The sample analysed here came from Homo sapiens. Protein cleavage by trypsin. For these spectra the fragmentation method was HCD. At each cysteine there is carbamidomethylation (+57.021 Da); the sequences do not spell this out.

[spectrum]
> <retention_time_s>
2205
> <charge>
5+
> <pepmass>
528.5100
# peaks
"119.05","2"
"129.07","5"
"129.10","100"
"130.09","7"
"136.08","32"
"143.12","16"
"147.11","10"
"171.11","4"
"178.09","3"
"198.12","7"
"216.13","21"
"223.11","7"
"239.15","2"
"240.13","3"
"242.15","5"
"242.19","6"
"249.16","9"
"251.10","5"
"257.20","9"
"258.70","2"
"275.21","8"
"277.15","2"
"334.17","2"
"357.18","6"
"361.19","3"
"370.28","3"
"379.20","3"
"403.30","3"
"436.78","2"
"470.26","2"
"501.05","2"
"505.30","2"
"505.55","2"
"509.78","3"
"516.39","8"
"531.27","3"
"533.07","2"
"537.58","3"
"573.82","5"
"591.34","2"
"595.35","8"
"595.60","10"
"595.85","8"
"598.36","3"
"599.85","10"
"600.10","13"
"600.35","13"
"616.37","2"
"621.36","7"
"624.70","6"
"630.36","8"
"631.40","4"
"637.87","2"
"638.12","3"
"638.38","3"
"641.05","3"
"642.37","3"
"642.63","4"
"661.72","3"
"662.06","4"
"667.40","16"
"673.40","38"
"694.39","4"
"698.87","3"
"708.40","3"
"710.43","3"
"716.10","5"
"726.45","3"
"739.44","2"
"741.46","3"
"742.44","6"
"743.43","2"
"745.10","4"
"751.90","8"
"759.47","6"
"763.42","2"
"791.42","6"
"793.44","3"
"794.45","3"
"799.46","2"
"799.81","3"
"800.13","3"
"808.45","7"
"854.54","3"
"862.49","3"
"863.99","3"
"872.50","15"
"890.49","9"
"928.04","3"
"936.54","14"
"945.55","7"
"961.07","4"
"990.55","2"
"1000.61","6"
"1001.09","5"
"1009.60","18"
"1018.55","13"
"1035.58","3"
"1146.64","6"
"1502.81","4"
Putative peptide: AGIYSKPGGYRLFVQKLQDLKKK as its M+1 isotope
ID confidence: 0.90
Other contenders: none in contention
PTMs: none
Molecular formula: C123H201N33O31
Monoisotopic mass: 2636.5166 Da
Intensity explained: 44%
Taxon: Homo sapiens
Observed mass: 2637.514 Da (M+1 peak)
Fragment ions: {"129.07": "b2", "129.10": "y1-H2O", "130.09": "y1-NH3", "136.08": "imm(Y)", "147.11": "y1", "242.15": "b3", "257.20": "y2-H2O", "258.70": "y4²⁺", "275.21": "y2", "334.17": "internal GIY", "357.18": "internal LQD", "370.28": "internal LKK", "379.20": "b8-NH3²⁺", "403.30": "y3", "436.78": "y7²⁺", "470.26": "internal LQDL", "516.39": "y4", "531.27": "internal PGGYR", "641.05": "y16³⁺", "673.40": "y17³⁺", "716.10": "y18³⁺", "741.46": "y6-H2O", "742.44": "y6-NH3", "745.10": "y19³⁺", "759.47": "y6", "799.46": "y20³⁺", "854.54": "y7-H2O", "961.07": "y16²⁺", "1001.09": "y17-NH3²⁺", "1009.60": "y17²⁺"}